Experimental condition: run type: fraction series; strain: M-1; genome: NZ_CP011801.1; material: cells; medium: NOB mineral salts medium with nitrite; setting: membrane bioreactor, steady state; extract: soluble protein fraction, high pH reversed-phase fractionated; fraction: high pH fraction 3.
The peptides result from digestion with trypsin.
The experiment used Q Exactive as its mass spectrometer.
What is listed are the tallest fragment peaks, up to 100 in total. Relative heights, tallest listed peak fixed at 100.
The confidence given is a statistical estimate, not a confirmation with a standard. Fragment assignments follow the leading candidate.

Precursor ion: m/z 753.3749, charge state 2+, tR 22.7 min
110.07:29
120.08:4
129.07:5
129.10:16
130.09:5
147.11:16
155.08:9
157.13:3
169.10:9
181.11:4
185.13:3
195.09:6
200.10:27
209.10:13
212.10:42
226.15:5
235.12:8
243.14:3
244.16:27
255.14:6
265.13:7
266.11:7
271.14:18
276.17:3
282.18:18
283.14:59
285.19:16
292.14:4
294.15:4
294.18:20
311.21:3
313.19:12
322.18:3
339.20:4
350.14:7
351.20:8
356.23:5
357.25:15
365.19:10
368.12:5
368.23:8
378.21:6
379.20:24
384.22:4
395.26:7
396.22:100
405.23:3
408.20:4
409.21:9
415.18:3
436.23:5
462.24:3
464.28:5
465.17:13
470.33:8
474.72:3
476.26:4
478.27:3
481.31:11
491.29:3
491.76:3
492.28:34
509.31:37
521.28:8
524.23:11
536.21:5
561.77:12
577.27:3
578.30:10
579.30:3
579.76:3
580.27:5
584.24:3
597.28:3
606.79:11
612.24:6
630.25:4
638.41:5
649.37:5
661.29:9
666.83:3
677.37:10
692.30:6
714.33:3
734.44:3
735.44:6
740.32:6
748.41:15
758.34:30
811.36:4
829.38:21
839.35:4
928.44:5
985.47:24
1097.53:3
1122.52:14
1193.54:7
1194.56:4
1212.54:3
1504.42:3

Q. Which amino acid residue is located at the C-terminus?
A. The residue is lysine (K).

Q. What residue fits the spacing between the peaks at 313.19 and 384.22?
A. Difference 71.03, in line with alanine (A) (residue mass 71.04).

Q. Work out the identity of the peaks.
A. Imm-H (110.07), Imm-F (120.08), b2 (129.07), y1-H2O (129.10), y1-NH3 (130.09), y1 (147.11), b3 (200.10), y2-H2O (276.17), a4 (285.19), HGV internal (294.15), y2 (294.18), b4 (313.19), IAH internal (322.18), PHD internal (350.14), a5 (356.23), AHGV internal (365.19), HDD internal (368.12), b5 (384.22), VAPH internal (405.23), y3 (409.21), PHDD internal (465.17), b11++ (491.76), b6 (521.28), y4 (524.23), y10++ (561.77), b7 (578.30), y11++ (597.28), b13++ (606.79), PHDDF internal (612.24), a8 (649.37), y5 (661.29), b8 (677.37), y6-H2O (740.32), b9 (748.41), y6 (758.34), y7-H2O (811.36), y7 (829.38), y8 (928.44), y9 (985.47), b12 (1097.53), y10 (1122.52), b13-H2O (1194.56)

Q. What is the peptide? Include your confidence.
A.
- AGAIAHGVAPHDDFK, 99%

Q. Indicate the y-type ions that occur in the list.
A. y1, y2, y3, y4, y5, y6, y7, y8, y9, y10 and y11.